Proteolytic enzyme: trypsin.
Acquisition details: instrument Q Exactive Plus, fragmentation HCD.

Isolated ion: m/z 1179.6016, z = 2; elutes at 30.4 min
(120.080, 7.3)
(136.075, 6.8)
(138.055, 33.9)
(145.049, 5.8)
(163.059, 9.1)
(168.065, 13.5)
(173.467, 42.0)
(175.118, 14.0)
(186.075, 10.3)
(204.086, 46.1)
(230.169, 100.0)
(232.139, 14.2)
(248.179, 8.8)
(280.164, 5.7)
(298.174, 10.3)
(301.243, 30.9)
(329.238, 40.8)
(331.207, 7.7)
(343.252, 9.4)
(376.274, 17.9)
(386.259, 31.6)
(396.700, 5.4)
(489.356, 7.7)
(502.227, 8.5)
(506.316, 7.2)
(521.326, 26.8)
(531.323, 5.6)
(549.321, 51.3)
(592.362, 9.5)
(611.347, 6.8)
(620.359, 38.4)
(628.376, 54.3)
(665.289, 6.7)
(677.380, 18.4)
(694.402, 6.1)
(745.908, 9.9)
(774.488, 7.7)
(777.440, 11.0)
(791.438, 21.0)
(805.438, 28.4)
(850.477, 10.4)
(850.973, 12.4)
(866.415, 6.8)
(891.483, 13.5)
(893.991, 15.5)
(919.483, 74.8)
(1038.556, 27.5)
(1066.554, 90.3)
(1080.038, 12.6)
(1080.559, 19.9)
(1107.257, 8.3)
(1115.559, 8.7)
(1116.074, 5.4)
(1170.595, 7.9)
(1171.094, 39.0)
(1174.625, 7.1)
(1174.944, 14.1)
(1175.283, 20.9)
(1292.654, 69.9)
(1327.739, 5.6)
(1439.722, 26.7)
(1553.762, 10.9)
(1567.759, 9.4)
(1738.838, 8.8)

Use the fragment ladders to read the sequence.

The precursor m/z of 1179.6016 at charge 2+ translates to a neutral mass of 2357.189 Da.

y-ion series, C-terminus onward, starting at 19.018 (water plus a proton):
y1 175.118: +156.100 = R
y2 232.139: +57.021 = G
y3 331.207: +99.068 = V
y5 531.323: +200.116 = perhaps L/I + S, or T + V (order unknown)
y6 628.376: +97.053 = P
y7 791.438: +163.062 = Y
y 1553.762: +762.324 = a stretch that the mass alone does not identify
y 1738.838: +185.076 = perhaps A + N, or G + Q (order unknown)
Remaining mass between the last y ion and MH+: 619.36 = a stretch that the mass alone does not identify

b series, reading in from the N-terminus, initial value a proton (1.007):
b1 329.238: +328.231 = V with the terminal +229.16
b2 386.259: +57.021 = G
b3 549.321: +163.062 = Y
b4 620.359: +71.038 = A
b5 677.380: +57.021 = G
b6 805.438: +128.058 = Q
b7 919.483: +114.045 = N
b8 1066.554: +147.071 = F
b10 1292.654: +226.100 = perhaps E + P (order unknown)
b11 1439.722: +147.068 = F

Given the precursor mass, the b ion at 1439.722 and the y ion at 791.438 break bonds that are 128.04 apart: Q

These steps get as far as [+229.1629]-VGYAGQNF[226.100]FQYP[200.116]VGR, leaving the gaps open.

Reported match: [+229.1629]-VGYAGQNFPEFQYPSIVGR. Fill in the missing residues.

PE accounts for the 226.100 gap (calc. 226.095).
SI accounts for the 200.116 gap (calc. 200.116).
The peptide's calculated mass is 2357.201 Da.

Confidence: 99%
Peak annotations: 175.118 (y1 +R); 232.139 (y2 +G); 331.207 (y3 +V); 531.323 (y5 +SI); 628.376 (y6 +P); 791.438 (y7 +Y); 1553.762 (y13); 1738.838 (y15 +GQ); 329.238 (b1 +[+229.1629]-V); 386.259 (b2 +G); 549.321 (b3 +Y); 620.359 (b4 +A); 677.380 (b5 +G); 805.438 (b6 +Q); 919.483 (b7 +N); 1066.554 (b8 +F); 1292.654 (b10 +PE); 1439.722 (b11 +F); 1567.759 (b12 +Q); 611.347 (y6-NH3); 301.243 (a1); 521.326 (a3); 592.362 (a4); 777.440 (a6); 891.483 (a7); 1038.556 (a8); 1170.595 (precursor-H2O++); 1171.094 (precursor-NH3++); 280.164 (int. PSI-H2O); 298.174 (int. PSI); 502.227 (int. PEFQ); 665.289 (int. PEFQY); 120.080 (imm F); 136.075 (imm Y); 230.169 (whole tag)